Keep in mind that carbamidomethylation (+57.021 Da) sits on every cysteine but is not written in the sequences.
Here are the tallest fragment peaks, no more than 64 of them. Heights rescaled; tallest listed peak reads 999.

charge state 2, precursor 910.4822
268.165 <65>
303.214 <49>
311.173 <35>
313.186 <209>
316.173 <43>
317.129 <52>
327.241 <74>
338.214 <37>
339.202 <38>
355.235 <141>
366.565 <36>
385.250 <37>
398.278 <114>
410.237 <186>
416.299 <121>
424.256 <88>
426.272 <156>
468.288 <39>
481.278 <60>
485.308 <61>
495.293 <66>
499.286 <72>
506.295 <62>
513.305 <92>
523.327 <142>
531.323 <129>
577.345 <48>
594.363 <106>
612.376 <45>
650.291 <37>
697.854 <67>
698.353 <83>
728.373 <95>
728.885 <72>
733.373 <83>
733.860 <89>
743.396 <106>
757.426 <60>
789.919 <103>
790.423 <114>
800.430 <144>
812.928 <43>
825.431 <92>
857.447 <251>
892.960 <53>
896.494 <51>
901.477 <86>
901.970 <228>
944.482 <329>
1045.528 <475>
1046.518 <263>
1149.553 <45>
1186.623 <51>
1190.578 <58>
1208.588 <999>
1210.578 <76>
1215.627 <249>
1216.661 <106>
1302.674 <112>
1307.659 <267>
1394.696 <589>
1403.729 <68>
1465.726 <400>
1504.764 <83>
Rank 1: GLALASVYTSGGPDDLKR
P(correct): 0.99
Modifications: none
Bonds covered: 14 of 17
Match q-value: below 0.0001
From protein: Tryptophan 2,3-dioxygenase (Q4VPT1)
Residues: 166-183
Observed mass: 1818.950 Da
Stretches of unproven order: G1-L2, P13-D14, K17-R18
Peak annotations: 303.214 (y2), 327.241 (a4), 355.235 (b4), 398.278 (a5), 416.299 (y3), 426.272 (b5), 485.308 (a6), 495.293 (b6-H2O), 513.305 (b6), 531.323 (y4), 594.363 (b7-H2O), 612.376 (b7), 697.854 (y13(2+)), 698.353 (y13(2+)+i), 733.373 (y14(2+)), 743.396 (y6), 757.426 (b8-H2O), 789.919 (y15(2+)), 790.423 (y15(2+)+i), 800.430 (y7), 825.431 (y16(2+)), 857.447 (y8), 901.477 (precursor-H2O(2+)), 901.970 (precursor-NH3(2+)), 944.482 (y9), 1045.528 (y10), 1190.578 (y11-H2O), 1208.588 (y11), 1307.659 (y12), 1394.696 (y13), 1465.726 (y14)

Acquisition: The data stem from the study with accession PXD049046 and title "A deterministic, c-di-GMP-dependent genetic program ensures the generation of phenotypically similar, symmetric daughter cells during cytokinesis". Sample species: Myxococcus xanthus. Recorded for this sample: material: cells; treatment: biotin 100 µM and cephalexin 35 µg/ml; time: 4 h; medium: 1% CTT liquid medium; extract: streptavidin enrichment of biotinylated proteins, on-bead tryptic digest. Digested with trypsin. The instrument in this experiment was Orbitrap Exploris 480; ions were fragmented by HCD.